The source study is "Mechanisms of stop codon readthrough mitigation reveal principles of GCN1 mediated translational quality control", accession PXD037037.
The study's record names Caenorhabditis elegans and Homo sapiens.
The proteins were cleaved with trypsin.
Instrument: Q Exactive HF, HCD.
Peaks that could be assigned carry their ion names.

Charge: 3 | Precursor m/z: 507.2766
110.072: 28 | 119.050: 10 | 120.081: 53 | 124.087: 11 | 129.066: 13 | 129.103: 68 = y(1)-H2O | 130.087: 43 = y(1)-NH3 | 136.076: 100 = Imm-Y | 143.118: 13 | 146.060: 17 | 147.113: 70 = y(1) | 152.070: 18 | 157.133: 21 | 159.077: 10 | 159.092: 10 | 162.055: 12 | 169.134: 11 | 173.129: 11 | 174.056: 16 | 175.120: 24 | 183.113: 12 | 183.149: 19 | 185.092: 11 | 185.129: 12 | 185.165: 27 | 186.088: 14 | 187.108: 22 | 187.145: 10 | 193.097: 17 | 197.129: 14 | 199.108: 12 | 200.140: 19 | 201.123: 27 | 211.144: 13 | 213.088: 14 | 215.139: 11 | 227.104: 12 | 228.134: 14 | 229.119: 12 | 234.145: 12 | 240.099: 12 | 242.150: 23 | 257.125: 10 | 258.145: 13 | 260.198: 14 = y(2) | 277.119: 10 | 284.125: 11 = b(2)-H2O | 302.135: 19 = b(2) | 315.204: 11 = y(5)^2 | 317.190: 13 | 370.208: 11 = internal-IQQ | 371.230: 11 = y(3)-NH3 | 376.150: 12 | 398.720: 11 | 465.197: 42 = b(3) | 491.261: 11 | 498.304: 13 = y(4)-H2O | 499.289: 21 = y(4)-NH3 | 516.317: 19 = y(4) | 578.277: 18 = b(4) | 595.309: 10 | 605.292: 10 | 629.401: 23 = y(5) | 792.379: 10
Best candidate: DK[Carboxymethyl]YLQNAIQQLK
Match confidence: more likely than not
Neutral mass: 1518.808 Da